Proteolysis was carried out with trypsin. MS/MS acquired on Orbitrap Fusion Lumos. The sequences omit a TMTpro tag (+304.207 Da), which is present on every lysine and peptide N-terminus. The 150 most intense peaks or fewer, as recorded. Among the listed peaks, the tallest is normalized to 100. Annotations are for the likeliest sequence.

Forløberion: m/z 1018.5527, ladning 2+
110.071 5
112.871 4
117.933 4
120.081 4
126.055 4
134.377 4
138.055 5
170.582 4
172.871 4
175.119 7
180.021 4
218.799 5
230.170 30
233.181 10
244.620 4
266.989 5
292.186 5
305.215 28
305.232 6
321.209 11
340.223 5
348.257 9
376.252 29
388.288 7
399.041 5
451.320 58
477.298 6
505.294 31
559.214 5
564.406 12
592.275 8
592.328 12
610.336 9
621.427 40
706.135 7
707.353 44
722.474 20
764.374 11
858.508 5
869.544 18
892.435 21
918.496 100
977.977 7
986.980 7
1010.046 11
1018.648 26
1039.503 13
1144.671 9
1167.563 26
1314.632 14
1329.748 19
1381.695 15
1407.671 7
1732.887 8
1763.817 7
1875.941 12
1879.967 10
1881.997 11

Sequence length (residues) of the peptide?
It contains 13 residues.

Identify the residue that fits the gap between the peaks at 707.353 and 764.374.
The step is 57.021; glycine (G) has residue mass 57.021 and matches it.

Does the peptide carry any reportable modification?
No reportable modification.

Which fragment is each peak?
451.320 -> y(1) +K, 564.406 -> y(2) +I, 621.427 -> y(3) +G, 722.474 -> y(4) +T, 869.544 -> y(5) +F, 1144.671 -> y(7) +FQ, 1329.748 -> y(9) +GQ, 376.252 -> b(1) +A, 505.294 -> b(2) +E, 592.328 -> b(3) +S, 707.353 -> b(4) +D, 764.374 -> b(5) +G, 892.435 -> b(6) +Q, 1039.503 -> b(7) +F, 1167.563 -> b(8) +Q, 1314.632 -> b(9) +F, 348.257 -> a(1), 477.298 -> a(2), 1010.046 -> prec-NH3^2+, 120.081 -> Imm-F, 305.215 -> intact tag

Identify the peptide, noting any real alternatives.
AESDGQFQFTGIK
Certainty: confident

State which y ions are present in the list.
y1, y2, y3, y4, y5, y7 and y9.

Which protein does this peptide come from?
ATP synthase F(0) complex subunit k, mitochondrial (Atp5mk, Q78IK2), residues 4 to 16.